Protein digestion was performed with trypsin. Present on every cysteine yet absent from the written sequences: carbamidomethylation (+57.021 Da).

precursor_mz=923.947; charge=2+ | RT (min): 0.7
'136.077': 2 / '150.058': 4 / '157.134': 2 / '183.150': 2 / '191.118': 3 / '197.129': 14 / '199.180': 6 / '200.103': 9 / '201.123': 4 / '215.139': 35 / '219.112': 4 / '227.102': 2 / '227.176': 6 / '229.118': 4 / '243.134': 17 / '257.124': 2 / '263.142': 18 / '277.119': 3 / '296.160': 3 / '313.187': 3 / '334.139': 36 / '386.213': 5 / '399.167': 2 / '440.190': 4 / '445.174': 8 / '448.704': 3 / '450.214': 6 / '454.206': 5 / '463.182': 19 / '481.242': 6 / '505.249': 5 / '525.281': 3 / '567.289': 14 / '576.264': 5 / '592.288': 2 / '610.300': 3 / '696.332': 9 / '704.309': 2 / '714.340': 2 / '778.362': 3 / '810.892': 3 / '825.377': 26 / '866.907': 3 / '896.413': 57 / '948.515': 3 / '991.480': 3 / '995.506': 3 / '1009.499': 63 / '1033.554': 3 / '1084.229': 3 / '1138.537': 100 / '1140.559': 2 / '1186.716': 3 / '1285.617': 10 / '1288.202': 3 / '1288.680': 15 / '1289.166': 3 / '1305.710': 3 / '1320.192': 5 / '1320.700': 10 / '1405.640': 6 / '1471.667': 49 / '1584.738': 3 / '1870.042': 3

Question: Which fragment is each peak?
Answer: 150.058 is y1; 263.142 is y2; 454.206 is b4; 567.289 is b5; 696.332 is b6; 825.377 is b7; 896.413 is b8; 448.704 is b8 2+; 1009.499 is b9; 505.249 is b9 2+; 1138.537 is b10; 1285.617 is b11; 1471.667 is b13; 1584.738 is b14; 440.190 is b8-NH3 2+; 991.480 is b9-H2O; 191.118 is internal FA-CO; 199.180 is internal IL-CO; 201.123 is internal DI-CO; 215.139 is internal IE-CO; 219.112 is internal FA; 227.176 is internal IL; 229.118 is internal DI; 243.134 is internal IE; 277.119 is internal EF; 334.139 is internal FAD; 463.182 is internal EFAD

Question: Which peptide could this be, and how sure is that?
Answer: TTHNIEEAIEFADILM [very high, 99%]

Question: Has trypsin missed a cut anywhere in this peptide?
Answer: No missed cleavages.

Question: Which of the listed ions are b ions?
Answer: b4, b5, b6, b7, b8, b9, b10, b11, b13 and b14.

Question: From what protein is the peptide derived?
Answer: Aspartate carbamoyltransferase (pyrB, A0AAE5U823, Helicobacter pylori), residues 205 to 220.